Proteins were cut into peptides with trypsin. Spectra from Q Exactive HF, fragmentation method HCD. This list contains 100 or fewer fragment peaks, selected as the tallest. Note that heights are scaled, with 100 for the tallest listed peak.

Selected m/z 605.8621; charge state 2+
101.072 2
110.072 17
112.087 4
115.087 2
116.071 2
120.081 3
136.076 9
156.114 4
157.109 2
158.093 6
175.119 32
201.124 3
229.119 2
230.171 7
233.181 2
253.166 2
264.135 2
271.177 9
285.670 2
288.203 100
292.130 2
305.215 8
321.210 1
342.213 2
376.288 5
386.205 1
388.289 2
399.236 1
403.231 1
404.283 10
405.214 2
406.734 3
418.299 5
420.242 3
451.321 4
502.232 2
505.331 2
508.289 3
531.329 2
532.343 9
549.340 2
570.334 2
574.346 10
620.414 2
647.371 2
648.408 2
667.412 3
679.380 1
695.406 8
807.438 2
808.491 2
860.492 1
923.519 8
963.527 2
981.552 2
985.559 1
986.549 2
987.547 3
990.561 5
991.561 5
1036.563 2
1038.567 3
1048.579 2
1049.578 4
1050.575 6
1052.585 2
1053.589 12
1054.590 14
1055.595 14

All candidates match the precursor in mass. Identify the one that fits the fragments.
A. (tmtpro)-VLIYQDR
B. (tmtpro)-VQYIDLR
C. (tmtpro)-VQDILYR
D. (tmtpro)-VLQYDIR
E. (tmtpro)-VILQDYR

It is B, (tmtpro)-VQYIDLR. Matched fragment ions of the b and y series: 3 for A, 10 for B, 6 for C, 7 for D and 3 for E.

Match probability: 0.99
Annotation:
101.07: immonium Q
112.09: immonium R-NH3
136.08: immonium Y
157.11: y1-H2O
158.09: y1-NH3
175.12: y1
201.12: ID-CO internal
229.12: ID internal
264.14: QY-CO internal
271.18: y2-NH3
288.20: y2
292.13: QY internal
305.22: cleaved tag
376.29: a1
386.21: y3-NH3
403.23: y3
404.28: b1
405.21: QYI internal
532.34: b2
667.41: a3
679.38: y5
695.41: b3
807.44: y6
808.49: b4
923.52: b5